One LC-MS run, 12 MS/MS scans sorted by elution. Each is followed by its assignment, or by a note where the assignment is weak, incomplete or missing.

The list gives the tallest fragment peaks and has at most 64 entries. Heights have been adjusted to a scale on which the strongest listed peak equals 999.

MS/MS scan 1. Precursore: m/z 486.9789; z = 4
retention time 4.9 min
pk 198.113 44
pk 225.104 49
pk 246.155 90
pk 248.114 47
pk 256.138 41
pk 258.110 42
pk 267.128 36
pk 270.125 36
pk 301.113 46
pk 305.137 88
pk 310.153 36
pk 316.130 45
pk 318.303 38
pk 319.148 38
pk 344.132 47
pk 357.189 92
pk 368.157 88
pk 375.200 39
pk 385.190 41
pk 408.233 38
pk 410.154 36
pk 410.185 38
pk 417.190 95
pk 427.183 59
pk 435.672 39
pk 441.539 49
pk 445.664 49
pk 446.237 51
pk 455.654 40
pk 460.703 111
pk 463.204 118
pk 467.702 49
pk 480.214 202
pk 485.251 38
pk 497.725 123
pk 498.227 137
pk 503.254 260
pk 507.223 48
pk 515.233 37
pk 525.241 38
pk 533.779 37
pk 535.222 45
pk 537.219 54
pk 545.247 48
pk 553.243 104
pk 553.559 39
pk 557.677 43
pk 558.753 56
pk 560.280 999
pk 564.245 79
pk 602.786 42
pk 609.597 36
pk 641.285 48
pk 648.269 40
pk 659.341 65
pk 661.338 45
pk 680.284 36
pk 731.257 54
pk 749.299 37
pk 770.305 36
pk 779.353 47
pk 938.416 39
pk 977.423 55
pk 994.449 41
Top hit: not identified
Precursor neutral mass: 1943.886 Da

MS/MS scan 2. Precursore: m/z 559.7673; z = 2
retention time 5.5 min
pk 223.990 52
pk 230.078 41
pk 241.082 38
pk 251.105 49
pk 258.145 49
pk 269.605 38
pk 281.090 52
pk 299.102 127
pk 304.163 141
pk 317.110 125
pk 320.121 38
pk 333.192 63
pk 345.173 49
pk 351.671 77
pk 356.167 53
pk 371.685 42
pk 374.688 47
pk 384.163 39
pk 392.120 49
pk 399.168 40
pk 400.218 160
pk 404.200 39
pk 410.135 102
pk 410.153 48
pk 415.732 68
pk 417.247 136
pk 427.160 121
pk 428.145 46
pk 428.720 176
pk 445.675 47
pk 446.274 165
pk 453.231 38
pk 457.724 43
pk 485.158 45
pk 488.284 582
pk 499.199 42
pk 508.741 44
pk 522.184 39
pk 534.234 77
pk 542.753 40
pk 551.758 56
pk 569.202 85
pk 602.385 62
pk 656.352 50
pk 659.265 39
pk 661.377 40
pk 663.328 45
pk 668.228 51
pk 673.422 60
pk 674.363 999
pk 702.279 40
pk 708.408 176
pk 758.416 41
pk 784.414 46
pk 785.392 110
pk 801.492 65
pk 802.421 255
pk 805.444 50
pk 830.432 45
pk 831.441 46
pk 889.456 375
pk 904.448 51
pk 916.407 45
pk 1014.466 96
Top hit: DNSQWALER
Confidence: 99%
Lower-ranked matches: -
Precursor neutral mass: 1117.520 Da | Peptide ends: one end was not made by the enzyme
Annotation:
mz,ion
304.163,y(2)
417.247,y(3)
488.284,y(4)
674.363,y(5)
802.421,y(6)
889.456,y(7)
230.078,b(2)
317.110,b(3)
702.279,b(6)
400.218,y(3)-NH3
656.352,y(5)-H2O
784.414,y(6)-H2O
785.392,y(6)-NH3
299.102,b(3)-H2O
427.160,b(4)-H2O
428.145,b(4)-NH3

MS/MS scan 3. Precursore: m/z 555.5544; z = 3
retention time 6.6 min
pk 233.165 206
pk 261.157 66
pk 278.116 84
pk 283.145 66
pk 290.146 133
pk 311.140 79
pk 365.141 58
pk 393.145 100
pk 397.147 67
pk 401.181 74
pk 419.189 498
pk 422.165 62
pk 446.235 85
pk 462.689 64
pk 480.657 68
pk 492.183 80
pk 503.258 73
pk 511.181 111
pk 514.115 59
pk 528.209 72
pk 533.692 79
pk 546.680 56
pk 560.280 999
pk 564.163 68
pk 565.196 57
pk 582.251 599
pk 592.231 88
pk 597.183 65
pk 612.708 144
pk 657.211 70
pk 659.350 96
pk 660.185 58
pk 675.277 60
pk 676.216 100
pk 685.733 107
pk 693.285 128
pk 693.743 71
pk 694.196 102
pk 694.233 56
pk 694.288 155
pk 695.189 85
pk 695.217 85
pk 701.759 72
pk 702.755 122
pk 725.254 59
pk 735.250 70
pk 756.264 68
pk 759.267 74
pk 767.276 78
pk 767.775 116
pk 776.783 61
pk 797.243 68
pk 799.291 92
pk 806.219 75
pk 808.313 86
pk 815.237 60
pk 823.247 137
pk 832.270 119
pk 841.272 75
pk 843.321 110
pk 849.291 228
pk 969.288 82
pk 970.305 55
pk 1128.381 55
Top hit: LFYNDYNEYEDR with an aluminium ion in place of three protons (+23.958 Da) (unlocalised)
Confidence: 90%
Lower-ranked matches: -
Precursor neutral mass: 1663.641 Da
Annotation:
mz,ion
290.146,y(2)
419.189,y(3)
582.251,y(4)
735.250,y(5)
849.291,y(6)
702.755,y(10) 2+
261.157,b(2)
401.181,y(3)-H2O
832.270,y(6)-NH3
612.708,y(9)-NH3 2+
693.743,y(10)-H2O 2+
694.233,y(10)-NH3 2+
767.276,y(11)-H2O 2+
767.775,y(11)-NH3 2+
233.165,a(2)

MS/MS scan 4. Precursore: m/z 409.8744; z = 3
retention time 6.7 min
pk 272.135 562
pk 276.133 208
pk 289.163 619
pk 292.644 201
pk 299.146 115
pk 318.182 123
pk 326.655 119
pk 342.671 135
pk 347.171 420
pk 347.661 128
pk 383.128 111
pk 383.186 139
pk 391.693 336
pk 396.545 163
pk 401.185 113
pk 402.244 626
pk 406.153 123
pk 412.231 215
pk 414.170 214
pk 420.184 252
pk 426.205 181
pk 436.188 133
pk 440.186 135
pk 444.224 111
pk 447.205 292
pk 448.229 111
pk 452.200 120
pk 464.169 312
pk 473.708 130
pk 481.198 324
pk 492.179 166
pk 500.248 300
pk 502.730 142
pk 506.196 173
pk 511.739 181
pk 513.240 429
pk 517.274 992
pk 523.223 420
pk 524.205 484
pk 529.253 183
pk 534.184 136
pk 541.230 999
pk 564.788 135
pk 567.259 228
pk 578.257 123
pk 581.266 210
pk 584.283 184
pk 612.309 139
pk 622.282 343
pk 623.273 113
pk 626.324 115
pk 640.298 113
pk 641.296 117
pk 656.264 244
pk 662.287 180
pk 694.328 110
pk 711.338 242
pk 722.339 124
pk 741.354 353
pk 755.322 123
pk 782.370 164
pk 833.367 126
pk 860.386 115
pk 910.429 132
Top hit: AVFQAAVDINR + an aluminium ion in place of three protons (+23.958 Da) (site open)
Confidence: 90%
Lower-ranked matches: -
Precursor neutral mass: 1226.601 Da
Annotation:
mz,ion
289.163,y(2)
402.244,y(3)
541.230,y(4)
640.298,y(5)
711.338,y(6)
782.370,y(7)
391.693,y(7) 2+
910.429,y(8)
529.253,y(9) 2+
318.182,b(3)
517.274,b(5)
272.135,y(2)-NH3
523.223,y(4)-H2O
524.205,y(4)-NH3
622.282,y(5)-H2O
623.273,y(5)-NH3
347.171,y(6)-H2O 2+
347.661,y(6)-NH3 2+
447.205,y(8)-NH3 2+
500.248,b(5)-NH3
276.133,internal FQ

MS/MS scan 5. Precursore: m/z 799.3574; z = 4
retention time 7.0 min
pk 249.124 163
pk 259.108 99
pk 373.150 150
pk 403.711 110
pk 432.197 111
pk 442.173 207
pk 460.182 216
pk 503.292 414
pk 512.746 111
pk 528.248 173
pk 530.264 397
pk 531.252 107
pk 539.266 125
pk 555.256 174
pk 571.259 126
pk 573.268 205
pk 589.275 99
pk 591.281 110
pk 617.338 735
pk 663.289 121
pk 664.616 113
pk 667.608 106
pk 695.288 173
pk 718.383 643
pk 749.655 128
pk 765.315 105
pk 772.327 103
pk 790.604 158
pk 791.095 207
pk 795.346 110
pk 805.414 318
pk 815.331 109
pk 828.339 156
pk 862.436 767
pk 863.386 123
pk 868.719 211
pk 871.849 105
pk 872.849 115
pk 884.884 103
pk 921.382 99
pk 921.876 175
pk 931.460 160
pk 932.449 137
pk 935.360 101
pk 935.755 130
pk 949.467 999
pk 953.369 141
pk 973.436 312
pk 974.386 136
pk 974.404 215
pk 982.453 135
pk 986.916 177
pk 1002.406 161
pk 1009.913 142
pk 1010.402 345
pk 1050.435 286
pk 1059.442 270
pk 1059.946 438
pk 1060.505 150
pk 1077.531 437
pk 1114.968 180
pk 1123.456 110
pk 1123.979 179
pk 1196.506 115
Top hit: EFNSITC(+57.02)ENEMKPDATLVQSGSTNTNIR and a calcium ion in place of two protons (+37.947 Da), position not fixed by the fragments
Confidence: 40%
Lower-ranked matches: -
Precursor neutral mass: 3193.400 Da
Annotation:
mz,ion
503.292,y(4)
617.338,y(5)
718.383,y(6)
805.414,y(7)
862.436,y(8)
949.467,y(9)
1077.531,y(10)
539.266,y(10) 2+
868.719,y(23) 3+
973.436,y(26) 3+
591.281,b(5)
953.369,b(16) 2+
1009.913,b(17) 2+
1059.442,b(18) 2+
931.460,y(9)-H2O
932.449,y(9)-NH3
1060.505,y(10)-NH3
530.264,y(10)-H2O 2+
259.108,b(2)-H2O
373.150,b(3)-H2O
460.182,b(4)-H2O
573.268,b(5)-H2O
1050.435,b(18)-H2O 2+
1114.968,b(19)-NH3 2+
249.124,a(2)
1059.946,b(18) 2+ iso1

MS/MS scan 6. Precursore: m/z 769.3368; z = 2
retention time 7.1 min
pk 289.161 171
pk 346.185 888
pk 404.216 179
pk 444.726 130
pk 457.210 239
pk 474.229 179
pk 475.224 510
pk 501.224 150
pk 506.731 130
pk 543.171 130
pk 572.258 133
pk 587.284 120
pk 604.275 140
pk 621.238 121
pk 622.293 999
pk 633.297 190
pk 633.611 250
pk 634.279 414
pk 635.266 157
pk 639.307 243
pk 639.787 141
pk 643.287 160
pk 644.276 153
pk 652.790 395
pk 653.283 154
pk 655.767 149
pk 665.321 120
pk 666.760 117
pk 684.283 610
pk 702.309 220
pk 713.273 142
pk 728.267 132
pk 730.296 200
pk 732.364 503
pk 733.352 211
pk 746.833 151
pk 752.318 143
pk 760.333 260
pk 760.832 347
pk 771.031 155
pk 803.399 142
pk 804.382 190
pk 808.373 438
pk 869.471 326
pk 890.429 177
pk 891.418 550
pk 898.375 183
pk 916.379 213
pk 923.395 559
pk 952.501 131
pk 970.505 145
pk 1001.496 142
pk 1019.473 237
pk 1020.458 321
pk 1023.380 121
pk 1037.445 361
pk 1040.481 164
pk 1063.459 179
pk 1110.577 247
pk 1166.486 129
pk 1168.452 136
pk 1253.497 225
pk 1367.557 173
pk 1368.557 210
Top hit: GIGGSENDWFEGGGR
Confidence: 99%
Lower-ranked matches: -
Precursor neutral mass: 1536.659 Da | Peptide ends: one end was not made by the enzyme
Annotation:
mz,ion
289.161,y(3)
346.185,y(4)
475.224,y(5)
622.293,y(6)
808.373,y(7)
923.395,y(8)
1037.445,y(9)
1166.486,y(10)
1253.497,y(11)
655.767,y(12) 2+
1367.557,y(13)
684.283,y(13) 2+
501.224,b(6)
730.296,b(8)
916.379,b(9)
1063.459,b(10)
457.210,y(5)-H2O
604.275,y(6)-H2O
713.273,b(8)-NH3
898.375,b(9)-H2O
760.333,parent-H2O 2+
760.832,parent-NH3 2+
1368.557,y(13) iso1

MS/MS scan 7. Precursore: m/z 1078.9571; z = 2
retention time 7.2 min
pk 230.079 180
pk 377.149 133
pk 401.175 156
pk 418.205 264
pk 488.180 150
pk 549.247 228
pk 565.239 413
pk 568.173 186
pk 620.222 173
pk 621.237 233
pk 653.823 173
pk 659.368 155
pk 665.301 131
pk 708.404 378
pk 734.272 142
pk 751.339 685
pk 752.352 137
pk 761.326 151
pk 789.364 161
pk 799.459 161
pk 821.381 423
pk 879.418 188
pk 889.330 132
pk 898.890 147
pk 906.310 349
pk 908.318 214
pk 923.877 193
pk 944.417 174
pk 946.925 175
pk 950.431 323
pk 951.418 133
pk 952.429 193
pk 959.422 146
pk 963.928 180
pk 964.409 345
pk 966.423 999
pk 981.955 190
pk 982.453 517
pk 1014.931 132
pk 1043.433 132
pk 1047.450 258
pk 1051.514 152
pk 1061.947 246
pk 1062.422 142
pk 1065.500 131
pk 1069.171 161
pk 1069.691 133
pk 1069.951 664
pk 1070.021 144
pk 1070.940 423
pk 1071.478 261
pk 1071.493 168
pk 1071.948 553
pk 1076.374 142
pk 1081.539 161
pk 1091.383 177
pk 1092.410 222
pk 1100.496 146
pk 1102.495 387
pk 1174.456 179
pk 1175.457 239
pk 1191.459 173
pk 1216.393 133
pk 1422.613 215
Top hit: DNFQDN(+0.98)GNWVSQSVM(+15.99)DQR
Confidence: 50%
Lower-ranked matches: DNFQDNGN(+0.98)WVSQSVM(+15.99)DQR, probability 40%; DNFQDNGNWVSQSVM(+15.99)DQR picked at isotope +1, probability 5%
Precursor neutral mass: 2155.900 Da
Annotation (best match):
mz,ion
418.205,y(3)
565.239,y(4)
751.339,y(6)
966.423,y(8)
1065.500,y(9)
964.409,y(16) 2+
230.079,b(2)
377.149,b(3)
620.222,b(5)
906.310,b(8)
1092.410,b(9)
1191.459,b(10)
401.175,y(3)-NH3
488.180,b(4)-NH3
1174.456,b(10)-NH3
1069.951,parent-H2O 2+
1175.457,b(10)-NH3 iso1

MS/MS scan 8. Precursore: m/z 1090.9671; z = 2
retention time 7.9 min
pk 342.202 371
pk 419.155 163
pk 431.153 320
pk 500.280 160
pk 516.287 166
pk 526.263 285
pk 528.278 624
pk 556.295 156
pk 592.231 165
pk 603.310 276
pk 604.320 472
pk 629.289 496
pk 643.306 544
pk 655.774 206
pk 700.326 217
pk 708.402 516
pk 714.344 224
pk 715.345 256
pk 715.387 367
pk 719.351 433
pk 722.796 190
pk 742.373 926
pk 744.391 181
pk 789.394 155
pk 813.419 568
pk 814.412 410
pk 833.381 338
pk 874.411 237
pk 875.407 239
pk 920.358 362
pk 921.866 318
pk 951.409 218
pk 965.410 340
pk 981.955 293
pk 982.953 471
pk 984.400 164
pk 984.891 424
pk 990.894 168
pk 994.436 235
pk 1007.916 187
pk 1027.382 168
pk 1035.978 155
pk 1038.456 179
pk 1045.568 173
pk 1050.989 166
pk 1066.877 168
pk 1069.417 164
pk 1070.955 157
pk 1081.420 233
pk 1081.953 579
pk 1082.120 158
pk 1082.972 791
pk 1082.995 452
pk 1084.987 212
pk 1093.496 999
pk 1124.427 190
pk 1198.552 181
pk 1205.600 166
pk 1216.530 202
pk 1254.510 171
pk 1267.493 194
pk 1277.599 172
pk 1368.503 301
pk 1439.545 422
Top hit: IVEWDVAN(+0.98)EC(+57.02)MDDSGNGLR
Confidence: 80%
Lower-ranked matches: -
Precursor neutral mass: 2179.920 Da
Annotation:
mz,ion
516.287,y(5)
603.310,y(6)
833.381,y(8)
1124.427,y(10)
1368.503,y(12)
1439.545,y(13)
920.358,y(16) 2+
984.891,y(17) 2+
342.202,b(3)
528.278,b(4)
643.306,b(5)
742.373,b(6)
813.419,b(7)
700.326,y(7)-H2O
1081.953,parent-H2O 2+
431.153,internal EWD

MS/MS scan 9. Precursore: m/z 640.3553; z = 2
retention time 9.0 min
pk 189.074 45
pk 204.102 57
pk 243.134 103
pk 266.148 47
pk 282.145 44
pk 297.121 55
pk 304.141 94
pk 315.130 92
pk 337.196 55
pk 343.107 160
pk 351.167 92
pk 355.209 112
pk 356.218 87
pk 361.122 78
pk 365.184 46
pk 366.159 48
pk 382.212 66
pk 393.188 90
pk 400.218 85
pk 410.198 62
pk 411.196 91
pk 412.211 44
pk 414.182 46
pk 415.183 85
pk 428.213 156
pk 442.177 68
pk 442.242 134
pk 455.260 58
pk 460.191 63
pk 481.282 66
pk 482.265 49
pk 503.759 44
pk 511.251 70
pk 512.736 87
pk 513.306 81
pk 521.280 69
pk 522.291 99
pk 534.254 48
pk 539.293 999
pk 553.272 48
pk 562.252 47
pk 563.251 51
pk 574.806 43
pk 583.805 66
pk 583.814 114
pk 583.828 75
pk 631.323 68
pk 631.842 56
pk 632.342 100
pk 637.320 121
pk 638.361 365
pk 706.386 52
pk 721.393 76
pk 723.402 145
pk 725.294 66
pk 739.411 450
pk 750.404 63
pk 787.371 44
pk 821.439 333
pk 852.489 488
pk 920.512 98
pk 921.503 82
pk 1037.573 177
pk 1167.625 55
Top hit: LEGQLTVPSHAK
Confidence: 99%
Lower-ranked matches: -
Precursor neutral mass: 1278.696 Da | Peptide ends: one end was not made by the enzyme
Annotation:
mz,ion
355.209,y(3)
442.242,y(4)
539.293,y(5)
638.361,y(6)
739.411,y(7)
852.489,y(8)
1037.573,y(10)
583.814,y(11) 2+
243.134,b(2)
428.213,b(4)
337.196,y(3)-H2O
521.280,y(5)-H2O
721.393,y(7)-H2O
482.265,y(9)-NH3 2+
574.806,y(11)-H2O 2+
282.145,b(3)-H2O
723.402,b(7)-H2O
821.439,b(8)-NH3
400.218,a(4)
631.842,parent-NH3 2+
297.121,internal EGQ-H2O
315.130,internal EGQ
393.188,internal PSHA

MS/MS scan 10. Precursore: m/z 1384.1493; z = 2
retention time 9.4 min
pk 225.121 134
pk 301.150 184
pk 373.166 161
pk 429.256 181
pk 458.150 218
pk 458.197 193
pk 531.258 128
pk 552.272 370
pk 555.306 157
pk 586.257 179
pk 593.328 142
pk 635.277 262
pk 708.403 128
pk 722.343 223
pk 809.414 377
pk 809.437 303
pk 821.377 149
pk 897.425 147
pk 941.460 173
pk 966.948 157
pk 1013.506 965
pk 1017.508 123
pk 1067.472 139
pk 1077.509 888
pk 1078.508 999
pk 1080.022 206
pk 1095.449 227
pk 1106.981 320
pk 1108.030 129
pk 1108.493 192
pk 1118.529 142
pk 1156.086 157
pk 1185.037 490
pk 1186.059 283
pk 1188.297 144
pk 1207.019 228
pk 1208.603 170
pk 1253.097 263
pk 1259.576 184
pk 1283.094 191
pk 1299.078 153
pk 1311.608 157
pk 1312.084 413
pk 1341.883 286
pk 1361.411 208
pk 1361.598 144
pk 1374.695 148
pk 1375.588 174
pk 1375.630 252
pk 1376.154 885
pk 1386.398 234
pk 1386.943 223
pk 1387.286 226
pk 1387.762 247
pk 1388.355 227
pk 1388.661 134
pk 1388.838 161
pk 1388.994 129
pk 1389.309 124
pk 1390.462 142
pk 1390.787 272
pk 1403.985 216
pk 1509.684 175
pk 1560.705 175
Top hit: GLLDGVGMQSHINADMN(+0.98)GFSGIQNYK
Confidence: 50%
Lower-ranked matches: -
Precursor neutral mass: 2766.284 Da
Annotation:
mz,ion
552.272,y(4)
809.414,y(7)
1013.506,y(9)
1259.576,y(11)
1106.981,y(20) 2+
1185.037,y(22) 2+
1299.078,y(24) 2+
555.306,b(6)
1208.603,b(12)
1108.493,b(22) 2+
1077.509,b(11)-H2O
1078.508,b(11)-NH3
1375.630,parent-NH3 2+

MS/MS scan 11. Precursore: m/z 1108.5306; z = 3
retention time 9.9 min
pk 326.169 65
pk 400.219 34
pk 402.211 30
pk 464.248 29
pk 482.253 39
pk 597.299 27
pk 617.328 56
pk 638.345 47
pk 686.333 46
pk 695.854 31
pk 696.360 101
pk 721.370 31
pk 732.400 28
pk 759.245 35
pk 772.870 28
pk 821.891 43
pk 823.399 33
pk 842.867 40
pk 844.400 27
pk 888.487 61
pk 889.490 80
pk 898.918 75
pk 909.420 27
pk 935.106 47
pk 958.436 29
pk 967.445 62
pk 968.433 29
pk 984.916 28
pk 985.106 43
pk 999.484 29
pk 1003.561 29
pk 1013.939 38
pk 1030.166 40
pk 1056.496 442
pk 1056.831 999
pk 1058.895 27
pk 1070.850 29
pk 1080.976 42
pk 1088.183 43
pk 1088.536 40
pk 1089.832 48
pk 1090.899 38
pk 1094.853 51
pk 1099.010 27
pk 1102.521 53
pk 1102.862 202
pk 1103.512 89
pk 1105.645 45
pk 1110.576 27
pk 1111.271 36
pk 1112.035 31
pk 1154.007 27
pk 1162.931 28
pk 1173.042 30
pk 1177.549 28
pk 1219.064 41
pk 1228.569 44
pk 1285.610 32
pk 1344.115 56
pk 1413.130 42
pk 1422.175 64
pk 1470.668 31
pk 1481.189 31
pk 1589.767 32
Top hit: GVPIDGVGFQC(+57.02)HFIN(+0.98)GM(+15.99)SPEYLASIDQNIK
Confidence: 45%
Lower-ranked matches: -
Precursor neutral mass: 3322.570 Da
Annotation:
mz,ion
617.328,y(5)
888.487,y(8)
695.854,y(12) 2+
898.918,y(16) 2+
1177.549,y(20) 2+
1056.496,y(28) 3+
482.253,b(5)
638.345,b(7)
821.891,b(15) 2+
967.445,b(18) 2+
400.219,y(7)-H2O 2+
1088.536,y(19)-H2O 2+
1413.130,y(25)-NH3 2+
1470.668,y(26)-NH3 2+
464.248,b(5)-H2O
958.436,b(18)-H2O 2+
1102.521,parent-H2O 3+
1102.862,parent-NH3 3+
1056.831,y(28) 3+ iso1

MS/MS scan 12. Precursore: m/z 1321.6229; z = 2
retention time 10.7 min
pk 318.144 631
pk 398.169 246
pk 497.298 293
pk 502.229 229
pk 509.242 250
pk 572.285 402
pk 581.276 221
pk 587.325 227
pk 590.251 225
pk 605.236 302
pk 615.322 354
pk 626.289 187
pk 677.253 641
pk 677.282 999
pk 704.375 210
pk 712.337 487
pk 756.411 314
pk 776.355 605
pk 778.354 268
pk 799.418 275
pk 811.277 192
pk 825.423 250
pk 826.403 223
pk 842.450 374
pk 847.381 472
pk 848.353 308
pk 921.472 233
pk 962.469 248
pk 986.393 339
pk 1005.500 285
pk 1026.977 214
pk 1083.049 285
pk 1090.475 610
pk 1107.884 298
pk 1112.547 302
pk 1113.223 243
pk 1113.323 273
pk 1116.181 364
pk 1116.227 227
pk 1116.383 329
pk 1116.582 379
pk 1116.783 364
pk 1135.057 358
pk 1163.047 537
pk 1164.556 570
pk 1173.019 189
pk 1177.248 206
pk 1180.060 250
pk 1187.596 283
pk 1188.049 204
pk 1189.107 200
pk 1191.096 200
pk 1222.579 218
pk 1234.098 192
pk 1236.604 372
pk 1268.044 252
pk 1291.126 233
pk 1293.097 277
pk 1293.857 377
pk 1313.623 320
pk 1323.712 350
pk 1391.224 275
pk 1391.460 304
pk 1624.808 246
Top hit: (+26.02)-QYPSLNLYAYDVVNEAVSDDANR
Confidence: 40%
Lower-ranked matches: -
Precursor neutral mass: 2641.231 Da
Annotation:
mz,ion
590.251,y(5)
677.282,y(6)
776.355,y(7)
847.381,y(8)
1090.475,y(10)
1163.047,y(21) 2+
318.144,b(2)
502.229,b(4)
1005.500,b(8)
398.169,b(3)-NH3
712.337,b(6)-NH3
1222.579,b(10)-NH3

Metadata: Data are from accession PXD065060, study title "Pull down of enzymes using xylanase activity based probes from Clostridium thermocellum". Sample: Acetivibrio thermocellus DSM 2360. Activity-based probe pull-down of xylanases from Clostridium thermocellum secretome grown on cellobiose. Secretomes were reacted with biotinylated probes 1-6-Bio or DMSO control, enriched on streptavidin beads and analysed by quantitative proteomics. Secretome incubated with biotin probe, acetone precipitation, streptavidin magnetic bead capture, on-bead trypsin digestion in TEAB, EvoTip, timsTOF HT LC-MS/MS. Sample details: strain: DSM 2360; material: secretome; medium: MTC medium with cellobiose. Protease used: trypsin. Mass spectrometer used: timsTOF HT.